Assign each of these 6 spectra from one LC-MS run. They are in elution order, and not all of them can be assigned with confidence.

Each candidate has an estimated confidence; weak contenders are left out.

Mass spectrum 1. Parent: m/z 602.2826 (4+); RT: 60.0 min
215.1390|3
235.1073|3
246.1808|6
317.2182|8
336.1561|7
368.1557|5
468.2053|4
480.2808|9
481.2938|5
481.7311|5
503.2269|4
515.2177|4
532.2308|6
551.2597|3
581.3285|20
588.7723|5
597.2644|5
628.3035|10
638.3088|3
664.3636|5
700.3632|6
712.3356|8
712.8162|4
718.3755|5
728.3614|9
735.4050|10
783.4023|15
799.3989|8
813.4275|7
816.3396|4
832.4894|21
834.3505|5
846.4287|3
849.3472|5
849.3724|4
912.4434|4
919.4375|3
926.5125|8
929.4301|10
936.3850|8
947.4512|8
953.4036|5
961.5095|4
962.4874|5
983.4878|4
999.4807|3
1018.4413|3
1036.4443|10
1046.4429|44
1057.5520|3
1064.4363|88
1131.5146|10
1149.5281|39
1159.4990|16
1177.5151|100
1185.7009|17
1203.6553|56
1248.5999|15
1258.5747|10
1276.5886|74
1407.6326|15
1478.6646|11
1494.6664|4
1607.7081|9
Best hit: TEHTQN[Deamidated]HSQIVMAEAM[Oxidation]TYAVK, probability 0.90
Calculated monoisotopic mass: 2405.0991 Da; Explained intensity: 59%; Protein: Cytosol aminopeptidase (g.23098, A0A1B6G7K8)
Annotation:
b4++: 235.1073
y2+: 246.1808
y3+: 317.2182
internal TYA: 336.1561
b3+: 368.1557
y4+: 480.2808
y5+: 581.3285
b5+: 597.2644
y6-CH4SO+: 664.3636
y6+: 728.3614
y7-CH4SO+: 735.4050
y7+: 799.3989
b7+: 849.3472
b8+: 936.3850
y9+: 999.4807
b18-H2O++: 1036.4443
b9+: 1064.4363
a10+: 1149.5281
b10+: 1177.5151
a11+: 1248.5999
b11-H2O+: 1258.5747
b11+: 1276.5886
b12+: 1407.6326
b13+: 1478.6646
b14+: 1607.7081

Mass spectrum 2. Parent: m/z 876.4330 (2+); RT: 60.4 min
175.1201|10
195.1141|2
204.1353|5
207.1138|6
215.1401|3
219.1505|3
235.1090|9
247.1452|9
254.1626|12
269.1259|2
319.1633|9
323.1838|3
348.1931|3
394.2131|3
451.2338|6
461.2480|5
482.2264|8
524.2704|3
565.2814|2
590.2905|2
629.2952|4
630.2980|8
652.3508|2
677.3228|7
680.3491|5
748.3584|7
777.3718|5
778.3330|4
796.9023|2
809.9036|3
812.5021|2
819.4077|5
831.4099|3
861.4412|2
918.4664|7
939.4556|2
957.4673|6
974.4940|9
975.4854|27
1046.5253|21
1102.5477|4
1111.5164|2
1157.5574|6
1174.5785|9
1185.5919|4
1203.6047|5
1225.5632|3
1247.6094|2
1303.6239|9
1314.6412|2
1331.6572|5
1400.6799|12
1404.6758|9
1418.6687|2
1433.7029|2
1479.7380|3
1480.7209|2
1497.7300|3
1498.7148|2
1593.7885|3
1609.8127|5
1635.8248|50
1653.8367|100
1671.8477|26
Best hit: AYLTEQAGGLASEGTQR, probability 0.99
Calculated monoisotopic mass: 1750.8486 Da; Explained intensity: 29%; Protein: Fructose-1,6-bisphosphatase isozyme 2 (g.32599, A0A1B6FUN3)
Annotation:
y1+: 175.1201
a2+: 207.1138
b2+: 235.1090
b3+: 348.1931
y4+: 461.2480
y5+: 590.2905
y6+: 677.3228
y7+: 748.3584
b7+: 777.3718
y8+: 861.4412
y9+: 918.4664
y10-H2O+: 957.4673
y10+: 975.4854
y11+: 1046.5253
y12-NH3+: 1157.5574
y12+: 1174.5785
y13+: 1303.6239
y14+: 1404.6758

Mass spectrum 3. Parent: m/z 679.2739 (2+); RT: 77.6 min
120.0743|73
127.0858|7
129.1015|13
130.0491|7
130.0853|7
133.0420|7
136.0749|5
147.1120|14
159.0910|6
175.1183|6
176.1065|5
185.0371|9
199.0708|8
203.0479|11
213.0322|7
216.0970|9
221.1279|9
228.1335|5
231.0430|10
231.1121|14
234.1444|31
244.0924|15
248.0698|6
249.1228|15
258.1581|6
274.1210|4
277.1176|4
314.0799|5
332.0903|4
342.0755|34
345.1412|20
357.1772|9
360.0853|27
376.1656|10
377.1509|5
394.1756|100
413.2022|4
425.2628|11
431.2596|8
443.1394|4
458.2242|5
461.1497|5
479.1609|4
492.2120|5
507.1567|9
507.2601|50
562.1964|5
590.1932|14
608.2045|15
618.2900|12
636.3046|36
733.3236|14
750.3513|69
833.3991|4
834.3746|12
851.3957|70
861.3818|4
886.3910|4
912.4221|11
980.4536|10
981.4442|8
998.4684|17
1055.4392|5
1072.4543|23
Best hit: C[Pyro-carbamidomethyl]SEFTNEIC[Carbamidomethyl]SK, probability 0.75
Annotation:
y1-H2O+: 129.1015
y1-NH3+: 130.0853
imm(C(cam)): 133.0420
y1+: 147.1120
a2+: 203.0479
b2-H2O+: 213.0322
internal TN: 216.0970
internal FT-CO: 221.1279
b2+: 231.0430
internal FT-H2O: 231.1121
y2+: 234.1444
internal NE: 244.0924
internal C[Carbamidomethyl]S: 248.0698
internal FT: 249.1228
internal IC[Carbamidomethyl]: 274.1210
internal EF: 277.1176
a3+: 332.0903
b3-H2O+: 342.0755
internal TNE: 345.1412
internal NEI: 357.1772
b3+: 360.0853
y3-H2O+: 376.1656
y3-NH3+: 377.1509
y3+: 394.1756
internal TNEI: 458.2242
a4+: 479.1609
internal EFTN: 492.2120
b4+: 507.1567
y4+: 507.2601
b5-H2O+: 590.1932
b5+: 608.2045
y5-H2O+: 618.2900
y5+: 636.3046
y6-NH3+: 733.3236
y6+: 750.3513
y7-NH3+: 834.3746
y7+: 851.3957
y8-H2O+: 980.4536
y8-NH3+: 981.4442
y8+: 998.4684

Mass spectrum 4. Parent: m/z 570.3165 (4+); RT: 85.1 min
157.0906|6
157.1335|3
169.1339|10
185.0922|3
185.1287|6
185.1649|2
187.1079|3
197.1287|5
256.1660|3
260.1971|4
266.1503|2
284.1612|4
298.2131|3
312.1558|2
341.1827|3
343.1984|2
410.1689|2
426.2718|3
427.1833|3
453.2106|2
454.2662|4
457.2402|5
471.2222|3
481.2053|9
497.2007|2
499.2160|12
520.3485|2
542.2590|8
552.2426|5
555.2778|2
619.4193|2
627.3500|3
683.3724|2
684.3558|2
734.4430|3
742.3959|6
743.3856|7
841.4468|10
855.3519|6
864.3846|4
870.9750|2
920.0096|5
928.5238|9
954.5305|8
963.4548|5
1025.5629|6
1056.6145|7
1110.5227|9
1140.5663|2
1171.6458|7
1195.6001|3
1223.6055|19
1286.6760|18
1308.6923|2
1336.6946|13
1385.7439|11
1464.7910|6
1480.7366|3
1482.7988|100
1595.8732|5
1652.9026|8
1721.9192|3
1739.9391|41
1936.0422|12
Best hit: GVVSPVSGLPVDDKH[Carbamidomethyl]DVFLLK, probability 0.75
Annotation:
internal PV-CO: 169.1339
internal SP: 185.0922
internal VS: 187.1079
internal PV: 197.1287
b3+: 256.1660
y2+: 260.1971
internal VSP-H2O: 266.1503
internal VSP: 284.1612
internal PVD: 312.1558
internal PVSG: 341.1827
b4+: 343.1984
internal PVDD: 427.1833
internal PVSGL: 454.2662
y4+: 520.3485
internal PVDDK: 555.2778
y5+: 619.4193
b8+: 683.3724
y6+: 734.4430
y16++: 920.0096
y7+: 928.5238
y8+: 1056.6145
y9+: 1171.6458
y10+: 1286.6760
y11+: 1385.7439
y12-H2O+: 1464.7910
y12+: 1482.7988
y13+: 1595.8732
y14+: 1652.9026
y15-H2O+: 1721.9192
y15+: 1739.9391
y17+: 1936.0422

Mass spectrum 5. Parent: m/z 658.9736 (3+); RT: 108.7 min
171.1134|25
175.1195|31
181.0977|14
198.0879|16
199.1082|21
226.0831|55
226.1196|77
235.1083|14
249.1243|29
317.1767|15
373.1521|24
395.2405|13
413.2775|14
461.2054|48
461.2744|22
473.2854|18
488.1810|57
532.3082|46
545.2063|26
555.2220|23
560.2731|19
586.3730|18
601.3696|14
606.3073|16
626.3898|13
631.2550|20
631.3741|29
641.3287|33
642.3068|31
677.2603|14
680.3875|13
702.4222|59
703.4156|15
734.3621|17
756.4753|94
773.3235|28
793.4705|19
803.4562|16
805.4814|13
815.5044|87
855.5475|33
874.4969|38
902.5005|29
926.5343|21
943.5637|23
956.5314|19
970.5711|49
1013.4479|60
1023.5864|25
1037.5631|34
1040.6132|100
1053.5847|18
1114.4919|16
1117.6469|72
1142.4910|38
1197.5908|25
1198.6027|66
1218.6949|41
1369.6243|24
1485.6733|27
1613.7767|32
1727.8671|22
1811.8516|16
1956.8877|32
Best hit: YNVLWIADEVQTGLC[Carbamidomethyl]R with a calcium ion in place of two protons (+37.947 Da) (unlocalised), probability 0.40
Annotation:
y1+: 175.1195
y5+: 606.3073
y6+: 734.3621
b8+: 1013.4479
a9+: 1114.4919
b9+: 1142.4910
b11+: 1369.6243
y12+: 1485.6733
y15+: 1811.8516

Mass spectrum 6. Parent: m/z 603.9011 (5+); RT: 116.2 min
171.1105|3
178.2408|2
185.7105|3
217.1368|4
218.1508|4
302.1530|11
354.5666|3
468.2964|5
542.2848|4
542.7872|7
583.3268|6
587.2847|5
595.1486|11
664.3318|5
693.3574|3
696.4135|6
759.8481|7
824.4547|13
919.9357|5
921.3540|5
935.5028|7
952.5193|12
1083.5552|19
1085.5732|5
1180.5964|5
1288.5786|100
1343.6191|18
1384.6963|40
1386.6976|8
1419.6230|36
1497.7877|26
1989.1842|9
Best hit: KGSGEGKPTAMEDMVIGMIMQQIDHLAK, probability 0.90
Calculated monoisotopic mass: 3014.4698 Da; Explained intensity: 76%; Protein: Uncharacterized protein (g.34950, A0A1B6FGN3)
Annotation:
y2+: 218.1508
internal IGM: 302.1530
y4+: 468.2964
y9++: 542.2848
y5+: 583.3268
b12++: 587.2847
y6+: 696.4135
b15++: 759.8481
y7+: 824.4547
y8-NH3+: 935.5028
y8+: 952.5193
y9+: 1083.5552
b13+: 1288.5786
y12+: 1384.6963
b14+: 1419.6230
y13+: 1497.7877

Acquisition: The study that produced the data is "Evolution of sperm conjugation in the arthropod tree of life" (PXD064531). Sample details: organism: Cuerna striata; material: spermatostyles (pooled from several males); extract: SDS-PAGE gel slice, in-gel tryptic digest; fraction: gel slice 3. The enzyme used for digestion was trypsin. Run on Orbitrap Fusion Lumos.